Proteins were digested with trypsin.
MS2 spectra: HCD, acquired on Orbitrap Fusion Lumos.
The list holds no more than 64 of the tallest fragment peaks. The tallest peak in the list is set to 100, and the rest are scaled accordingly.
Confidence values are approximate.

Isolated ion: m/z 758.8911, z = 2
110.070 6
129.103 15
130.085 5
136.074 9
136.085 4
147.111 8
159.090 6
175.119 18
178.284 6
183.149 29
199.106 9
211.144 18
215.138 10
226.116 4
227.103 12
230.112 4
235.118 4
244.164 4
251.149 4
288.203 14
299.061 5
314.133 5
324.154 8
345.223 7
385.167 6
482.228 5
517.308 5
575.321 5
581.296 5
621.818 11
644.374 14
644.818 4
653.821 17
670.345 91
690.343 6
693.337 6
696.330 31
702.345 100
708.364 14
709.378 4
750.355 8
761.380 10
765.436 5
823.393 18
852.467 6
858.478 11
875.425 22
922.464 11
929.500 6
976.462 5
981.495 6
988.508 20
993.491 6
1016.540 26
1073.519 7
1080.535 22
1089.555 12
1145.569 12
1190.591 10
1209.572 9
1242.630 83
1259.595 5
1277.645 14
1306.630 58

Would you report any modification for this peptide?
Yes, this peptide carries oxidation on M10.

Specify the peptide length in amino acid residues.
Its length is 14 residues.

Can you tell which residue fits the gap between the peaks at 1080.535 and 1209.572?
The gap is 129.037, which matches glutamate (E), residue mass 129.043.

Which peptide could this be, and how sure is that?
IPPESAVDTM[+15.9949]LTAR [firm]

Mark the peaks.
175.119 -> y(1); 708.364 -> y(6); 823.393 -> y(7); 922.464 -> y(8); 1080.535 -> y(10); 1209.572 -> y(11); 1306.630 -> y(12); 653.821 -> y(12)^2; 702.345 -> y(13)^2; 211.144 -> b(2); 644.374 -> y(6)-CH4SO; 929.500 -> y(9)-CH4SO; 1016.540 -> y(10)-CH4SO; 1242.630 -> y(12)-CH4SO; 621.818 -> y(12)-CH4SO^2; 644.818 -> y(12)-H2O^2; 670.345 -> y(13)-CH4SO^2; 693.337 -> y(13)-H2O^2; 993.491 -> b(10)-CH4SO; 183.149 -> a(2); 314.133 -> PES internal; 324.154 -> PPE internal; 581.296 -> PPESAV internal

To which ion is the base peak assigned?
At m/z 702.345: y(13)^2, corresponding to the last 13 residues (PPESAVDTMLTAR), charge 2+.

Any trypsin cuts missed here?
Zero.

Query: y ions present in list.
y1, y6, y7, y8, y10, y11, y12 and y13.